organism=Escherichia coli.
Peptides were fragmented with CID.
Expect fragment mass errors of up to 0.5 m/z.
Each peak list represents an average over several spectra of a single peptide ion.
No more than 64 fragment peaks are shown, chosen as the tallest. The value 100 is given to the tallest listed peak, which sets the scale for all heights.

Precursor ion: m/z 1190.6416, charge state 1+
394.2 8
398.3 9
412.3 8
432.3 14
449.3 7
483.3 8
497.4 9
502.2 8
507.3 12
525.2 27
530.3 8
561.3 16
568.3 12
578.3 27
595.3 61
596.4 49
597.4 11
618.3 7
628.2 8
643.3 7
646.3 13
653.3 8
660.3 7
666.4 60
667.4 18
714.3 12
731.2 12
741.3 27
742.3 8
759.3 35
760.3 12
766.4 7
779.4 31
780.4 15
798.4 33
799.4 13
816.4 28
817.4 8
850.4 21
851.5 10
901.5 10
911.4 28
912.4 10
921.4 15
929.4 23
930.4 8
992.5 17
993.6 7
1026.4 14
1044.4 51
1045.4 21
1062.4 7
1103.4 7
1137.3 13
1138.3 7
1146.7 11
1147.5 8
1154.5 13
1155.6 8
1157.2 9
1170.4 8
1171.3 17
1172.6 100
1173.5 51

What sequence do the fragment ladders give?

The neutral mass is 1189.634 Da for the 1+ precursor at m/z 1190.6416.

y ions in order from the C-terminus, measured from water plus a proton (19.018):
y ion 432.3: +413.3 = a stretch of undetermined residues
y ion 595.3: +163.0 = Y
y ion 666.4: +71.1 = A
y ion 779.4: +113.0 = L/I
y ion 850.4: +71.0 = A
y ion 921.4: +71.0 = A
y ion 992.5: +71.1 = A
Delta (MH+ - last y): 198.1 = possibly P + T, or V + V

Beginning at a proton (1.007), read the b ions from the N-terminus:
b ion 412.3: +411.3 = a stretch of undetermined residues
b ion 525.2: +112.9 = L/I
b ion 759.3: +234.1 = a stretch of undetermined residues
b ion 816.4: +57.1 = G
b ion 929.4: +113.0 = L/I
b ion 1044.4: +115.0 = D
Gap between the last b ion and the whole peptide (MH+, less water): 128.2 = K/Q

Result: {198.1}AAALAYGLD(K/Q), incomplete where a mass is shown. Any L could be I.

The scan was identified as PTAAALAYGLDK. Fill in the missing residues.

- PT: calculated 198.100, observed 198.1
Total: 1189.634 Da calculated, 1189.634 Da from the precursor.

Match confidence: very strong, 99%
Identified fragments: 412.3 = b5, 432.3 = y4, 507.3 = b6-H2O, 525.2 = b6, 568.3 = a7, 578.3 = b7-H2O, 595.3 = y5, 666.4 = y6, 667.4 = y6 iso1, 741.3 = b8-H2O, 742.3 = b8-H2O iso1, 759.3 = b8, 760.3 = b8 iso1, 779.4 = y7, 780.4 = y7 iso1, 798.4 = b9-H2O, 799.4 = b9-H2O iso1, 816.4 = b9, 817.4 = b9 iso1, 850.4 = y8, 851.5 = y8 iso1, 901.5 = a10, 911.4 = b10-H2O, 912.4 = b10-H2O iso1, 921.4 = y9, 929.4 = b10, 930.4 = b10 iso1, 992.5 = y10, 993.6 = y10 iso1, 1026.4 = b11-H2O, 1044.4 = b11, 1045.4 = b11 iso1, 1172.6 = prec-H2O